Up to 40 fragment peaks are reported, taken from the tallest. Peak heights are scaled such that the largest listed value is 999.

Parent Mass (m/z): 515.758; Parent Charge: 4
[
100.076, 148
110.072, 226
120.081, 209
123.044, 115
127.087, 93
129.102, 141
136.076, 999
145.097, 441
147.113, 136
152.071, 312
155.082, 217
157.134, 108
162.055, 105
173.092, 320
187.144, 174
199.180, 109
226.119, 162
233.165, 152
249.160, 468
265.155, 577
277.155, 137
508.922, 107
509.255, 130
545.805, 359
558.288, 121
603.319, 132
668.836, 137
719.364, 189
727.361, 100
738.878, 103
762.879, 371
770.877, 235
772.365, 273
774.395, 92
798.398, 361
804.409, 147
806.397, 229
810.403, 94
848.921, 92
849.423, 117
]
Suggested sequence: YLATASTM[Oxidation]DHARHGFLPR
Assignment confidence: 90%
Modifications: oxidation on M8
Theoretical neutral mass: 2059.0058 Da
Bond coverage: 6 of 17
From protein: Myelin basic protein (Mbp, P04370)
Position in protein: 146-163
Protein's organism: Mus musculus
Precursor neutral mass: 2059.003 Da
Residues the ladder does not order: Y1-L2, A3-T4, T7-M8, H10-R18
Matched peaks:
y9^2: 545.805
y10^2: 603.319
y12^2: 727.361
y13^2: 770.877
y14^2: 806.397
b2: 277.155
y13-CH4SO^2: 738.878
y14-CH4SO^2: 774.395
a2: 249.160
H immonium: 110.072
F immonium: 120.081
Y immonium: 136.076

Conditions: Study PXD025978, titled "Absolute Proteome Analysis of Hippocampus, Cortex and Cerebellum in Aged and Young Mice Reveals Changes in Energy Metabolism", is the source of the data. Organism(s): Mus musculus. Sample conditions: strain: C57BL/10J; extract: SDS lysate, MED FASP LysC and trypsin digest. The enzyme used for digestion was trypsin. The peptide ions were fragmented by HCD; the mass spectrometer was Q Exactive HF.